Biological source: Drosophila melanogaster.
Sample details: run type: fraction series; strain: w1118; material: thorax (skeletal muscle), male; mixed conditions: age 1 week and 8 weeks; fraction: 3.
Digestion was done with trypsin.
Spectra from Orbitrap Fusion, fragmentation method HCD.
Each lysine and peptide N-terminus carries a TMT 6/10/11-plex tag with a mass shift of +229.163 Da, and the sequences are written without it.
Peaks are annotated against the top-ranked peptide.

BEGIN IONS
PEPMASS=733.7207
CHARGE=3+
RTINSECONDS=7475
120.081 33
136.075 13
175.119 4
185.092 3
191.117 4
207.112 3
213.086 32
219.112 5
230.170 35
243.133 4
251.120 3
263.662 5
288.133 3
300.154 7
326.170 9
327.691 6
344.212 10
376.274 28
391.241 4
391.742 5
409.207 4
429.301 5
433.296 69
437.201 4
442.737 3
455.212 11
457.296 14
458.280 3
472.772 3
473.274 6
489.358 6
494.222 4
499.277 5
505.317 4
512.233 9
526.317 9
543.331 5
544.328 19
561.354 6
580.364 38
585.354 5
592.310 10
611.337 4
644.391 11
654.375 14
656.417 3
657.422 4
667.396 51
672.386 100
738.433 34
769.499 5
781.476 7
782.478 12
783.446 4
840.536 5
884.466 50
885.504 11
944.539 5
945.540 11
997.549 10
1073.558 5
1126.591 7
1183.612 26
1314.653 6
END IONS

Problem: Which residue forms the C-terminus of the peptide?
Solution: That is lysine (K).

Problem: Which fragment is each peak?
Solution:
376.274 → y1
433.296 → y2
580.364 → y3
667.396 → y4
738.433 → y5
885.504 → y6
1073.558 → y8
344.212 → b1
457.296 → b2
544.328 → b3
672.386 → b4
884.466 → b6
997.549 → b7
1126.591 → b8
1183.612 → b9
1314.653 → b10
526.317 → b3-H2O
654.375 → b4-H2O
429.301 → a2
644.391 → a4
185.092 → int. PD-CO
191.117 → int. FA-CO
213.086 → int. PD
219.112 → int. FA
243.133 → int. LE
300.154 → int. LEG
326.170 → int. PDL
455.212 → int. PDLE
512.233 → int. PDLEG
120.081 → immonium F
230.170 → cleaved tag

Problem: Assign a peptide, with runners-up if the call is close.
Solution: NLSQPDLEGMFASFGK
Confidence: very high, 99%
Competing matches: none close

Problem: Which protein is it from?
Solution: Found in neurons, isoform K (fne, A0ACD4DAU9), residues 140 to 155; it is shared, with other genes numbering 1.

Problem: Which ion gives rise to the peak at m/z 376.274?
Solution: At m/z 376.274: y1, corresponding to the last residue (K), charge 1+.